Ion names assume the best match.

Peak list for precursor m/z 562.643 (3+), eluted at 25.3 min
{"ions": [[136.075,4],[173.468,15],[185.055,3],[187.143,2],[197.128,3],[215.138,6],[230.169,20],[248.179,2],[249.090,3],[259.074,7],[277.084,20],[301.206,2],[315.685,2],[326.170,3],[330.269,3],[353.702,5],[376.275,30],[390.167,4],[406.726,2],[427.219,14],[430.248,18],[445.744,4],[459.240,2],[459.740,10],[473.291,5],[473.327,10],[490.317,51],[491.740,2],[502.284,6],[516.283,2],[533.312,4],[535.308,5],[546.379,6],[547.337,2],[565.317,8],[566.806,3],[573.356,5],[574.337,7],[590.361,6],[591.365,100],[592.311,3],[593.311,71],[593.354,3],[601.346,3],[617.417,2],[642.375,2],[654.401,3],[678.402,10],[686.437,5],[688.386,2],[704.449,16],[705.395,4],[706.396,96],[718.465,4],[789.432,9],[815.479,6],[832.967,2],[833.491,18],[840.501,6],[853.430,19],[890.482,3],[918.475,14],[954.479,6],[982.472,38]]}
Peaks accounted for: 376.275 y1 +K[TMT6plex] | 490.317 y2 +N | 591.365 y3 +T | 704.449 y4 +L | 833.491 y5 +E | 301.206 b1 +[TMT6plex]-A | 430.248 b2 +E | 593.311 b3 +Y | 706.396 b4 +I | 853.430 b5 +M[Oxidation] | 982.472 b6 +E | 473.291 y2-NH3 | 573.356 y3-H2O | 574.337 y3-NH3 | 686.437 y4-H2O | 815.479 y5-H2O | 688.386 b4-H2O | 789.432 b5-CH4SO | 918.475 b6-CH4SO | 565.317 a3 | 678.402 a4 | 954.479 a6 | 187.143 int LT-CO | 197.128 int LT-H2O | 215.138 int LT | 249.090 int M[Oxidation]E-CO | 259.074 int M[Oxidation]E-H2O | 277.084 int M[Oxidation]E | 390.167 int IM[Oxidation]E | 136.075 immonium Y | 230.169 cleaved tag
Possible sequences:
#1 [TMT6plex]-AEYIM[Oxidation]ELTNK[TMT6plex] (confidence 0.99)
Modifications: a TMT 6/10/11-plex tag on the N-terminus, oxidation on M5 and a TMT 6/10/11-plex tag on K10
Chemical formula: C69[13C]8H126N14[15N]2O23S
Monoisotopic mass: 1684.9112 Da
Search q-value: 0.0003
Protein match: UTP--glucose-1-phosphate uridylyltransferase (CTHT_0053750, G0SBJ0)
Precursor neutral mass: 1684.907 Da
Order taken from the database: none

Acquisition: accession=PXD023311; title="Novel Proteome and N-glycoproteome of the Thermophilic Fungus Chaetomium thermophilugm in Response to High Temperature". Origin (species): Thermochaetoides thermophila. The sample: strain: CGMCC 3.17990; material: mycelium; medium: CCM medium; time: 3 days growth; temperature: 30, 50 and 55 °C mixed in one TMT set; fraction: 8. Proteolytic enzyme: trypsin. Fragmentation was carried out by HCD, with Q Exactive Plus as the instrument.